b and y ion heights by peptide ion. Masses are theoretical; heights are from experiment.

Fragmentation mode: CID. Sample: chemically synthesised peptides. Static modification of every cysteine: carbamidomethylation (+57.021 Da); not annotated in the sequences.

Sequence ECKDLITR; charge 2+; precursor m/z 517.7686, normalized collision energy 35
-----
175.119:8 "y(1)"
276.167:22 "y(2)"
290.081:8 "b(2)"
373.232:11 "y(6)++"
389.251:18 "y(3)"
418.175:4 "b(3)"
453.247:100 "y(7)++"
502.335:33 "y(4)"
533.202:7 "b(4)"
617.362:35 "y(5)"
646.286:5 "b(5)"
745.457:21 "y(6)"
759.371:4 "b(6)"
860.418:3 "b(7)"
905.487:3 "y(7)"
-----

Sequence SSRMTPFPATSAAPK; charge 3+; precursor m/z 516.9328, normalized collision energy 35
-----
244.166:2 "y(2)"
315.203:1 "y(3)"
331.172:4 "b(3)"
371.708:100 "y(8)++"
386.240:3 "y(4)"
404.195:69 "b(7)++"
452.721:12 "b(8)++"
473.272:4 "y(5)"
488.239:10 "b(9)++"
493.769:4 "y(10)++"
538.763:4 "b(10)++"
563.261:3 "b(5)"
574.320:10 "y(6)"
582.279:2 "b(11)++"
645.357:8 "y(7)"
653.316:6 "b(13)++"
660.313:2 "b(6)"
742.409:39 "y(8)"
807.382:45 "b(7)"
-----

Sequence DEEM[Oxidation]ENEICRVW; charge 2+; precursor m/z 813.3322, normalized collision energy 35
-----
304.166:5 "y(2)"
374.119:1 "b(3)"
460.267:16 "y(3)"
521.155:2 "b(4)"
620.297:27 "y(4)"
626.776:2 "y(9)++"
650.197:4 "b(5)"
661.753:34 "b(10)++"
691.297:7 "y(10)++"
711.287:100 "b(11)++"
733.381:12 "y(5)"
755.819:25 "y(11)++"
764.240:4 "b(6)"
862.424:4 "y(6)"
893.283:8 "b(7)"
976.467:6 "y(7)"
1006.367:12 "b(8)"
1105.510:3 "y(8)"
1166.398:9 "b(9)"
1252.545:2 "y(9)"
1322.499:14 "b(10)"
1421.567:10 "b(11)"
-----